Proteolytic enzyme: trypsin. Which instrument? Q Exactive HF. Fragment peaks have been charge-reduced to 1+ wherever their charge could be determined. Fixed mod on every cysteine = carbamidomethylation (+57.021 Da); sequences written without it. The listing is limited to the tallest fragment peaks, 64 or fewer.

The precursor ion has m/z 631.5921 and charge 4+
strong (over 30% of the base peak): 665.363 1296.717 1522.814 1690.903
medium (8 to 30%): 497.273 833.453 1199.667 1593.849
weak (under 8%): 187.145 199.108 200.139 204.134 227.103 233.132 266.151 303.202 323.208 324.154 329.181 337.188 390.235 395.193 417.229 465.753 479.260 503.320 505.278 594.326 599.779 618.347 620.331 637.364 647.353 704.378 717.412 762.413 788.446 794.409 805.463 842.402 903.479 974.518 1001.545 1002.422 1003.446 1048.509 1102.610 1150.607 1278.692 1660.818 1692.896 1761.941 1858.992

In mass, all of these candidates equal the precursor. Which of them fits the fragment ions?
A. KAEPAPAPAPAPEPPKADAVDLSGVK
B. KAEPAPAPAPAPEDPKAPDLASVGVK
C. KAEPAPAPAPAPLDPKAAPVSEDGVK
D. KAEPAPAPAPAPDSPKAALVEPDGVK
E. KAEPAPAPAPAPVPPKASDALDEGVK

The answer is A. b and y ions matched: 27 for A, 19 for B, 17 for C, 17 for D and 17 for E.

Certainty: 99%
Explained peaks:
303.202	y3
390.235	y4
503.320	y5
618.347	y6
717.412	y7
788.446	y8
903.479	y9
974.518	y10
1102.610	y11
1199.667	y12
1296.717	y13
1522.814	y15
1593.849	y16
1690.903	y17
1761.941	y18
1858.992	y19
620.331	y19(3+)
200.139	b2
329.181	b3
497.273	b5
594.326	b6
665.363	b7
762.413	b8
833.453	b9
417.229	b9(2+)
465.753	b10(2+)
1001.545	b11
704.378	y14-H2O(2+)
479.260	b5-H2O
647.353	b7-H2O
637.364	a7
805.463	a9
199.108	internal-EP-CO
227.103	internal-EP
266.151	internal-PAP
323.208	internal-PPK
324.154	internal-PEP
337.188	internal-PAPA
395.193	internal-EPAP
505.278	internal-PAPAPA